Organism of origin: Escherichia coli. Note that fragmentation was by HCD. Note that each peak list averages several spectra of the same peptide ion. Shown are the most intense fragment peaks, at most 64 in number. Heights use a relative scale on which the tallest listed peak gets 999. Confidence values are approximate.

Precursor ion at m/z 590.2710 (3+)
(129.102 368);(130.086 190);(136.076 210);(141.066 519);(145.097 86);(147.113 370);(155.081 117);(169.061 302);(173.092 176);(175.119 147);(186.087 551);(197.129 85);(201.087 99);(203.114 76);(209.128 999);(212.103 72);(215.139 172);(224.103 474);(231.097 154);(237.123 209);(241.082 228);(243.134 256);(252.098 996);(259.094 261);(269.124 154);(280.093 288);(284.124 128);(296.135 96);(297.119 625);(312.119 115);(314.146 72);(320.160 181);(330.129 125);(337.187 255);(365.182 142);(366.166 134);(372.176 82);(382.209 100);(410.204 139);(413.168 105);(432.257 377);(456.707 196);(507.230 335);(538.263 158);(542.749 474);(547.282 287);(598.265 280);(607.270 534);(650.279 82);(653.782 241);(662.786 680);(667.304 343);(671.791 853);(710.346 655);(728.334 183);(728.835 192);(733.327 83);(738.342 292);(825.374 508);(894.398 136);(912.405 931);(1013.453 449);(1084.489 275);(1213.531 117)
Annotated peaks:
y1	147.113
y3	432.257
y4	547.282
y5	710.346
y6	825.374
y7	912.405
y7²⁺	456.707
y8	1013.453
y8²⁺	507.230
y9	1084.489
y9²⁺	542.749
y10	1213.531
y10²⁺	607.270
y11²⁺	671.791
y12²⁺	728.334
b1	186.087
b2	314.146
y1-H2O	129.102
y1-NH3	130.086
y7-H2O	894.398
y10-H2O²⁺	598.265
y11-H2O²⁺	662.786
b2-H2O	296.135
b2-NH3	297.119
b3-NH3	410.204
b4-H2O	538.263
b5-H2O	667.304
b6-H2O	738.342
AT-CO internal	145.097
AT-H2O internal	155.081
AT internal	173.092
EA internal	201.087
IE-CO internal	215.139
EE-CO internal	231.097
EE-H2O internal	241.082
IE internal	243.134
EE internal	259.094
EEA-H2O internal	312.119
EEA internal	330.129
IEE internal	372.176
immonium Y	136.076
y12²⁺ M+1	728.835
Possible peptides: {"(+57.02)-QQIEEATSDYDREK": "99%"}
Explained intensity: 69%; Species: Escherichia coli; Order not shown by the fragments: R12-E13